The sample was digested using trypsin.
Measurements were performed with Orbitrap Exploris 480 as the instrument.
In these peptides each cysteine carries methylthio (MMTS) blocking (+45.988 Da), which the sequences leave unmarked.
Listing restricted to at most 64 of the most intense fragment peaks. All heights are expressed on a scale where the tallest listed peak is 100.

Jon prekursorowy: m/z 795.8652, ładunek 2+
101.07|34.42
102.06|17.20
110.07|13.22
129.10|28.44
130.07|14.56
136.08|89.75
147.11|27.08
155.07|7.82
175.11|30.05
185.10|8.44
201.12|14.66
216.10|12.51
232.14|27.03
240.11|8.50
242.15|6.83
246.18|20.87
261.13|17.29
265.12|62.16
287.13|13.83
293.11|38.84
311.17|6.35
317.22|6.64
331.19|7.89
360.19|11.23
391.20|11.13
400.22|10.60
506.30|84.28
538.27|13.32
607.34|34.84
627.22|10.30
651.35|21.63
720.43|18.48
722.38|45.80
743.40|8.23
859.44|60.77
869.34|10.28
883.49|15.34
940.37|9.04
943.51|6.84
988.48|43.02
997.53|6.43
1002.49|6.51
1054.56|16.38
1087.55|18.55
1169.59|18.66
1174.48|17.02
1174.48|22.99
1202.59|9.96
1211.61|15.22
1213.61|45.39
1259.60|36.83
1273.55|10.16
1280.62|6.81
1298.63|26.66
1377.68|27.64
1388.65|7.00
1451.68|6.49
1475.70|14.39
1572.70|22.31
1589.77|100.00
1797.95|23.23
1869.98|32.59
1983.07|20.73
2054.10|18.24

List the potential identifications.
YEEDGNYLTPYVK
Certainty: 90%

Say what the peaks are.
imm(Y) (136.08) | y4+ (506.30) | a2+ (265.12) | b2+ (293.11) | y5+ (607.34) | y1+ (147.11) | y11+ (1298.63) | y2+ (246.18) | y10+ (1169.59) | y6+ (720.43) | imm(E) (102.06) | y9+ (1054.56) | y7+ (883.49) | internal PYV (360.19) | internal NYL (391.20) | y11-H2O+ (1280.62) | y8+ (997.53)

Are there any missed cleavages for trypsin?
It has none.

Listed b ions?
b2.

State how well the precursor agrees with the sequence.
Referenced to the computed m/z of 795.8698, the error is -5.7 ppm.